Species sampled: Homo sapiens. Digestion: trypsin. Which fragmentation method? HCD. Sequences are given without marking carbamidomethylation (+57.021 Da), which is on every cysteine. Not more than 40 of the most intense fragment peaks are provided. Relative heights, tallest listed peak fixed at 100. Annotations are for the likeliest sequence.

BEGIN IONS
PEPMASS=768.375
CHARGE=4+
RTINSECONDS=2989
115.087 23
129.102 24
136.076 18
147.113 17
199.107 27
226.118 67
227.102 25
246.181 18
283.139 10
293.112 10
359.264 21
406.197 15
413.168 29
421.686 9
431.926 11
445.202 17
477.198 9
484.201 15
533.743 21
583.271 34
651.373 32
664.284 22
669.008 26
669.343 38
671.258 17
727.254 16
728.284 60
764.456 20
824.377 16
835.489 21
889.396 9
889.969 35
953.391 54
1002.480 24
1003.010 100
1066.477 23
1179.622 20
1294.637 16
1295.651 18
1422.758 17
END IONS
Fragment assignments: y18²⁺ (1003.01), internal PQ (226.12), b6 (728.28), b8 (953.39), y18³⁺ iso1 (669.34), y16²⁺ (889.97), internal PEGEAV (583.27), y5 (651.37), b7²⁺ (413.17), y18³⁺ (669.01), b3²⁺ (227.10), y1-H2O (129.10), b9-CH4SO (1002.48), b9 (1066.48), b6-CH4SO (664.28), y3 (359.26), y7 (835.49), b9²⁺ (533.74), y6 (764.46), y10 (1179.62), y2 (246.18), y11 iso1 (1295.65), imm(Y) (136.08), y1 (147.11), y12 (1422.76), b5 (671.26), y11 (1294.64), internal PEGEA (484.20), internal LYE (406.20), internal GPQ (283.14), internal YE (293.11), b8²⁺ (477.20), b8-CH4SO (889.40)
Putative peptide: WHEM(ox)AGPQLPEGEAVKDSEQALYELVK (confidence 0.99)
Mods: oxidation on M4
Elemental formula: C136H208N34O45S
Calculated mass: 3069.4754 Da
Bond coverage: 16 of 26